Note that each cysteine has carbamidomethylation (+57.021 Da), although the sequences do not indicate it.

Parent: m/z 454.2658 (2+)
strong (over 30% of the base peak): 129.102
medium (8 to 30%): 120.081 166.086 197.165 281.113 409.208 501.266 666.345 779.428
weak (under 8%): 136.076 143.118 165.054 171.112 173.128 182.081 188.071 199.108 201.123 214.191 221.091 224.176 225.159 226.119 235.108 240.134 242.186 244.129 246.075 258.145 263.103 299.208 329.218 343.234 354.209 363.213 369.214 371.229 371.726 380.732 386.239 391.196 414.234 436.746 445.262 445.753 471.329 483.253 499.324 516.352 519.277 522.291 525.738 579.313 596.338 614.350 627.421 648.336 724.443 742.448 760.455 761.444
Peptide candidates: {"KISGIKDF": 0.99}
Modifications: none | Chemical formula: C42H70N10O12 | Calculated mass: 906.5175 Da | Protein: Eukaryotic translation initiation factor 3 subunit B (EIF3B, P55884) | Protein positions: 463-470 | Organism: Homo sapiens | Residues the ladder does not order: none
Fragment annotation:
120.081,imm(F)
143.118,GI-CO internal
166.086,y1+
171.112,GI internal
173.128,IS-CO internal
201.123,IS internal
214.191,a2+
224.176,b2-H2O+
225.159,b2-NH3+
240.134,ISG-H2O internal
242.186,b2+
244.129,KD internal
258.145,ISG internal
263.103,y2-H2O+
281.113,y2+
299.208,GIK internal
329.218,b3+
363.213,b7-NH3++
369.214,b4-NH3+
371.229,ISGI internal
371.726,b7++
386.239,b4+
391.196,y3-H2O+
409.208,y3+
414.234,GIKD internal
445.262,parent-H2O++
445.753,parent-NH3++
471.329,a5+
499.324,b5+
522.291,y4+
579.313,y5+
627.421,b6+
648.336,y6-H2O+
666.345,y6+
742.448,b7+
779.428,y7+

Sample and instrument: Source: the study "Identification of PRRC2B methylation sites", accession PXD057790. Derived from Homo sapiens. Anti-HA immunoprecipitation from HEK 293T cells; S-trap digestion with chymotrypsin, reduction and alkylation, Oasis HLB cleanup; nanoAcquity nanoLC on Q Exactive Plus, DDA Top10; Proteome Discoverer search for arginine methylation. Conditions of this sample: strain: HEK 293T; extract: chymotrypsin digest. Proteolysis was carried out with chymotrypsin. The spectra were recorded with HCD fragmentation.